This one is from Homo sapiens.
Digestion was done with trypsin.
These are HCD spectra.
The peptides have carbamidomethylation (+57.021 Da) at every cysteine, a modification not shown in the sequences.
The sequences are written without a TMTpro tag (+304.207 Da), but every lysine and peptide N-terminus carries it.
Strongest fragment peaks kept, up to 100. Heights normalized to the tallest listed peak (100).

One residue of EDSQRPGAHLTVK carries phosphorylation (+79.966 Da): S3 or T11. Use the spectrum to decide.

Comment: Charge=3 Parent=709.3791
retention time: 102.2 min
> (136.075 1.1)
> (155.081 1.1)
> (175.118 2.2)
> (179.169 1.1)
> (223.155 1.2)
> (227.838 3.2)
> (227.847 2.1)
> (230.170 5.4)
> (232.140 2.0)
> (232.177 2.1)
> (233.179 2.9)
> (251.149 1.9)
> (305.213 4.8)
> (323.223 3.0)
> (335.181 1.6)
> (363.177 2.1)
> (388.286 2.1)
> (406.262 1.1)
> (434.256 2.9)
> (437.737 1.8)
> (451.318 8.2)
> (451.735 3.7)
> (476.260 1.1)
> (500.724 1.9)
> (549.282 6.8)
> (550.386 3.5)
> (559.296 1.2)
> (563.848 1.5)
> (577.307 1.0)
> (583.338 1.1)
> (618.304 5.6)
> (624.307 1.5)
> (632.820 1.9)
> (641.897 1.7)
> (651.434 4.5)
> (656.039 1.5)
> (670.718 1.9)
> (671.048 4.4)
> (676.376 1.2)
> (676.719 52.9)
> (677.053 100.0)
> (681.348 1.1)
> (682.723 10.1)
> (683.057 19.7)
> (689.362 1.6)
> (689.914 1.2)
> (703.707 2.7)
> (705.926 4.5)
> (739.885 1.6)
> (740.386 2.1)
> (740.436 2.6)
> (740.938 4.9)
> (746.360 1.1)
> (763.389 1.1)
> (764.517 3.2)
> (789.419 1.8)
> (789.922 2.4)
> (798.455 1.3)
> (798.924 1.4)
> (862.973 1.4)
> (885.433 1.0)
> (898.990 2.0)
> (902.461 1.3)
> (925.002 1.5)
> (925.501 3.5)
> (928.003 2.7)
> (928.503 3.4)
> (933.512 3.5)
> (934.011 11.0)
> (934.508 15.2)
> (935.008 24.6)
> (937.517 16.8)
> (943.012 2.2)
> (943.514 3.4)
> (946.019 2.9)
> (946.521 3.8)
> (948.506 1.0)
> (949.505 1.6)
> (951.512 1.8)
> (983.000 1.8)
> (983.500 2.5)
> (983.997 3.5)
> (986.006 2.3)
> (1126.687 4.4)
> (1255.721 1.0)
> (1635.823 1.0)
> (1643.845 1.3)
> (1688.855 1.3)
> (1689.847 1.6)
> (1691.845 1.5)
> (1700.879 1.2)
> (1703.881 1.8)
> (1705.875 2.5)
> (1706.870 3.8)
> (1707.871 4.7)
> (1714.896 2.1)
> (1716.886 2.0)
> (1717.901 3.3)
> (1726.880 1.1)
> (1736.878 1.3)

The modification must be on S3, not on T11, to fit y3 at 651.434, y10^2+ at 705.926 and y8 at 1126.687. The position is S3, as in EDS[Phospho]QRPGAHLTVK.

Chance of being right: 0.99
Identified fragments: 305.213 -> whole tag, 363.177 -> int PGAH, 406.262 -> a1, 434.256 -> b1, 451.318 -> y1, 451.735 -> b5-98^2+, 476.260 -> int PGAHL, 500.724 -> b5^2+, 549.282 -> b2, 550.386 -> y2, 563.848 -> y8^2+, 577.307 -> int PGAHLT, 618.304 -> b3-98, 632.820 -> b9-98^2+, 641.897 -> y9^2+, 651.434 -> y3, 676.719 -> parent-98^3+, 677.053 -> parent-98^3+ 13C, 689.362 -> b10-98^2+, 703.707 -> parent-17^3+, 705.926 -> y10^2+, 739.885 -> b11-98^2+, 740.386 -> b11-98^2+ 13C, 740.436 -> y11-98^2+, 746.360 -> b4-98, 764.517 -> y4, 789.419 -> y11^2+, 789.922 -> y11^2+ 13C, 902.461 -> b5-98, 1126.687 -> y8